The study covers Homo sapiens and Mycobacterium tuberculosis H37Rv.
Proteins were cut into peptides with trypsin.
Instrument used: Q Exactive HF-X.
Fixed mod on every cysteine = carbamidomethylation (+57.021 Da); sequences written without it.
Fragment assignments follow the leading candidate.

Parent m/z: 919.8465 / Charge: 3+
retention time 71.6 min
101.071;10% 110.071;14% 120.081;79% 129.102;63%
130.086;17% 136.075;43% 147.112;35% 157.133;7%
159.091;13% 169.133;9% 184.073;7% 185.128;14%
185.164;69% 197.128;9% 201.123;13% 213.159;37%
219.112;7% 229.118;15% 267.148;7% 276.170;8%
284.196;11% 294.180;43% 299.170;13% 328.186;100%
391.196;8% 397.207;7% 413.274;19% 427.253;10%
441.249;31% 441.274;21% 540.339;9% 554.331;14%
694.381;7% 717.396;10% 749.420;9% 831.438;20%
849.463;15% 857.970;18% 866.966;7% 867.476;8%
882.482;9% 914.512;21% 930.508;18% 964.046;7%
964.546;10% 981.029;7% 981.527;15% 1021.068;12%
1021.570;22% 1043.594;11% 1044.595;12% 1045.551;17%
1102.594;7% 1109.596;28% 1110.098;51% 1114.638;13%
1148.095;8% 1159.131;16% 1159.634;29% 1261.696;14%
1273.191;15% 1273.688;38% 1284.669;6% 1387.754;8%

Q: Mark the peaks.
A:
  147.112 y(1)
  294.180 y(2)
  441.249 y(3)
  554.331 y(4)
  717.396 y(5)
  831.438 y(6)
  930.508 y(7)
  1043.594 y(8)
  1114.638 y(9)
  1261.696 y(10)
  866.966 y(14)^2+
  981.029 y(16)^2+
  1045.551 y(17)^2+
  1109.596 y(18)^2+
  1273.191 y(21)^2+
  213.159 b(2)
  328.186 b(3)
  441.274 b(4)
  540.339 b(5)
  857.970 b(15)^2+
  914.512 b(16)^2+
  964.046 b(17)^2+
  1021.068 b(18)^2+
  1102.594 b(19)^2+
  1159.131 b(20)^2+
  129.102 y(1)-H2O
  130.086 y(1)-NH3
  276.170 y(2)-H2O
  849.463 b(15)-NH3^2+
  185.164 a(2)
  413.274 a(4)
  157.133 internal AL-CO
  185.128 internal AL
  201.123 internal TV
  219.112 internal FA
  229.118 internal DL
  284.196 internal ALV
  391.196 internal NYI
  427.253 internal VDLV
  120.081 Imm-F
  136.075 Imm-Y
  964.546 b(17)^2+ M+1
  981.527 y(16)^2+ M+1
  1021.570 b(18)^2+ M+1
  1044.595 y(8) M+1
  1110.098 y(18)^2+ M+1
  1159.634 b(20)^2+ M+1
  1273.688 y(21)^2+ M+1

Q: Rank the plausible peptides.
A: IVDLVKELDRDTVFALVNYIFFK (near certain)